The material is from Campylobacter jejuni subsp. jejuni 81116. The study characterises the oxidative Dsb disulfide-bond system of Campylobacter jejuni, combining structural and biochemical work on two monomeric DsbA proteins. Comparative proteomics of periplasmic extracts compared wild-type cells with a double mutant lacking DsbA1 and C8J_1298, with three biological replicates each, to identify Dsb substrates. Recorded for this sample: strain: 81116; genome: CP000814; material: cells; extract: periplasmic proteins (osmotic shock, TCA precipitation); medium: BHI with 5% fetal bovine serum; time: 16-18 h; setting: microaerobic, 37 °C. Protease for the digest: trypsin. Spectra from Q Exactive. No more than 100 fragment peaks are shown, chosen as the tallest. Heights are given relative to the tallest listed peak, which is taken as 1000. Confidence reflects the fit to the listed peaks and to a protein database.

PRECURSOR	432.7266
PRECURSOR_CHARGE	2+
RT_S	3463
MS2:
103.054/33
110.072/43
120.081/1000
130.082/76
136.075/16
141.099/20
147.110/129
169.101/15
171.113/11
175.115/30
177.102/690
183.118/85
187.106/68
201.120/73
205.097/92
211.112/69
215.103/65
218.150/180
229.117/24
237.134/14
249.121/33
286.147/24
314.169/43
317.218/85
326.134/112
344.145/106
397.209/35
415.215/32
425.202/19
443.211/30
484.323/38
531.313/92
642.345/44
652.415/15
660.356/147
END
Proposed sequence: GFEVDVAK
Estimated probability: 98%
Modified residues: none; Formula: C39H61N9O13; Precursor error: -0.3 ppm; Backbone bonds with an ion: 5 of 7; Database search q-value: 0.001; Protein: Major cell-binding factor (peb1A, Q0P9X8); Position in protein: 63-70; Protein's organism: Campylobacter jejuni
Fragment matches: imm. F = 120.081 | a2 = 177.102 | y2 = 218.150 | y6 = 660.356 | y1 = 147.110 | int(EVD-H2O) = 326.134 | int(EVD) = 344.145 | b2 = 205.097 | y5 = 531.313 | y3 = 317.218 | int(VD-CO) = 187.106 | int(VD) = 215.103 | y6-H2O = 642.345 | int(VDV) = 314.169 | y4-NH3 = 415.215 | int(EVDV) = 443.211 | int(EV) = 229.117 | int(VA) = 171.113